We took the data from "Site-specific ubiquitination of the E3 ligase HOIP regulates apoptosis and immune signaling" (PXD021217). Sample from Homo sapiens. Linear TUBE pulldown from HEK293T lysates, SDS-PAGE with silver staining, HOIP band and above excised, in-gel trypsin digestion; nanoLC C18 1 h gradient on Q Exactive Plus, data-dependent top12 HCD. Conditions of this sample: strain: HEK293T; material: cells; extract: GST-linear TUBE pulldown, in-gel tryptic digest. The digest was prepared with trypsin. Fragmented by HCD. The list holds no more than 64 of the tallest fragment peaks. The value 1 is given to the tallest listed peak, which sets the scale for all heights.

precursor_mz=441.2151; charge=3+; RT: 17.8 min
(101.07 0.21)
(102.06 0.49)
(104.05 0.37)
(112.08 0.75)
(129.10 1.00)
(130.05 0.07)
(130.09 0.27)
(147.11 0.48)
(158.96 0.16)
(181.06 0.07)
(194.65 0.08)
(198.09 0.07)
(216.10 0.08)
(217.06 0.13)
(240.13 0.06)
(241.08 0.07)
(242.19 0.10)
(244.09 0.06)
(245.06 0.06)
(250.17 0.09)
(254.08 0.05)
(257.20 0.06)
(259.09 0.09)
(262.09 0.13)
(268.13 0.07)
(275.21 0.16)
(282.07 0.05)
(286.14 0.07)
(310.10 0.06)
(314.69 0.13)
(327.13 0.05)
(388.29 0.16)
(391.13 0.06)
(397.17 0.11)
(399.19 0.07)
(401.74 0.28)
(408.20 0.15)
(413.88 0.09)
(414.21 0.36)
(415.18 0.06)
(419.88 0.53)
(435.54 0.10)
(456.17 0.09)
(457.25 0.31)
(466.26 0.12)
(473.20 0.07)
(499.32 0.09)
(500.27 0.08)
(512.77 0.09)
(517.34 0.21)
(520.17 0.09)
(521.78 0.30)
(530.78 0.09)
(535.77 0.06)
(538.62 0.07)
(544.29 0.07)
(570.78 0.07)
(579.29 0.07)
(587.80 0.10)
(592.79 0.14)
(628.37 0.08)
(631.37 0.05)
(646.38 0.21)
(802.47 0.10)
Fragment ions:
  129.10 y1-H2O
  419.88 parent-CH4SO(3+)
  102.06 imm E
  147.11 y1
  104.05 imm M
  457.25 y7-H2O(2+)
  521.78 y8-H2O(2+)
  401.74 y6(2+)
  130.09 y1-NH3
  646.38 y5
  517.34 y4
  275.21 y2
  388.29 y3
  314.69 y5-H2O(2+)
  262.09 b2
  466.26 y7(2+)
  802.47 y6
  435.54 parent-NH3(3+)
  242.19 internal LK
  587.80 y9(2+)
  250.17 y4-H2O(2+)
  499.32 y4-H2O
  520.17 b4
  530.78 y8(2+)
  456.17 b4-CH4SO
  259.09 internal EE
  194.65 y3(2+)
  628.37 y5-H2O
  500.27 internal EELK
  216.10 internal NE-CO
  286.14 internal EK[Formyl]
  241.08 internal EE-H2O
  268.13 internal EK[Formyl]-H2O
  198.09 b2-CH4SO
  579.29 y9-NH3(2+)
  391.13 b3
  244.09 internal NE
  257.20 y2-H2O
  245.06 b2-NH3
  327.13 b3-CH4SO
Suggested sequence: M[Oxidation]NEEK[Formyl]EELKK, probability 0.90
Modified residues: oxidation on M1 and formylation on K5; Elemental formula: C54H92N14O22S; Theoretical neutral mass: 1320.6231 Da; Precursor error: +0.3 ppm; Cleavages seen: 9 of 9; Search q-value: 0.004; Protein: TNFAIP3-interacting protein 1 (TNIP1, Q15025); Location: 483-492; Organism: Homo sapiens; Residues whose order the peaks leave open: none